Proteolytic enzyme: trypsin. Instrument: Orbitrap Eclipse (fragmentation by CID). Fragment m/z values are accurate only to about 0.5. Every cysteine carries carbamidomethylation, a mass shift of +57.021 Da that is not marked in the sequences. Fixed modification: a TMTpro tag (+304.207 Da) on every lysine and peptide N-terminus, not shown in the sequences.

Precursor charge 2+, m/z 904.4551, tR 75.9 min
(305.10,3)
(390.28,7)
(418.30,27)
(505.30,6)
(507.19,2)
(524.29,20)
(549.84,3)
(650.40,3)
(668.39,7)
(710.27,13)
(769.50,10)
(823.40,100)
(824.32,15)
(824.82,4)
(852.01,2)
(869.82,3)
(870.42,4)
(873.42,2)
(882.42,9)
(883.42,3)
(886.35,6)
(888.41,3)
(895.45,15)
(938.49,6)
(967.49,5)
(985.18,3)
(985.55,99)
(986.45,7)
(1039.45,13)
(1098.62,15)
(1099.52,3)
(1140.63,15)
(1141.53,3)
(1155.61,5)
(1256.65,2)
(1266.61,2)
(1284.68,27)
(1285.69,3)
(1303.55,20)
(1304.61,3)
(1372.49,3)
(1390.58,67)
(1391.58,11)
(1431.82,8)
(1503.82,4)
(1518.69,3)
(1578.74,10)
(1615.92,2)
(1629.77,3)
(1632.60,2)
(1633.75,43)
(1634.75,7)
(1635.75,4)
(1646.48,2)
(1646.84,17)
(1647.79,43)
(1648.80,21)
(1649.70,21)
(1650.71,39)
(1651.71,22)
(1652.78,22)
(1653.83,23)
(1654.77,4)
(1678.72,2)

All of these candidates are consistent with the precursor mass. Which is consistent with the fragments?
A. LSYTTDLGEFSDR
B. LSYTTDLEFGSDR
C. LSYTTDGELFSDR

LSYTTDLGEFSDR, listed as A.

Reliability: firm, 99%
Labelled peaks:
| m/z | ion |
|---|---|
| 823.40 | y7 |
| 985.55 | b6 |
| 1390.58 | y12 |
| 1633.75 | b12 |
| 1284.68 | b9 |
| 418.30 | b1 |
| 1303.55 | y11 |
| 524.29 | y4 |
| 895.45 | precursor-H2O++ |
| 824.32 | y7 iso1 |
| 1098.62 | b7 |
| 1140.63 | y10 |
| 1039.45 | y9 |
| 710.27 | y6 |
| 1391.58 | y12 iso1 |
| 769.50 | b4 |
| 1431.82 | b10 |
| 986.45 | b6 iso1 |
| 1634.75 | b12 iso1 |
| 668.39 | b3 |
| 390.28 | a1 |
| 938.49 | y8 |
| 505.30 | b2 |
| 967.49 | b6-H2O |
| 1155.61 | b8 |
| 870.42 | b5 |
| 650.40 | b3-H2O |
| 1099.52 | b7 iso1 |
| 1141.53 | y10 iso1 |
| 1304.61 | y11 iso1 |
| 1518.69 | b11 |
| 1615.92 | b12-H2O |
| 1266.61 | b9-H2O |
| 1256.65 | a9 |
| 507.19 | y4-NH3 |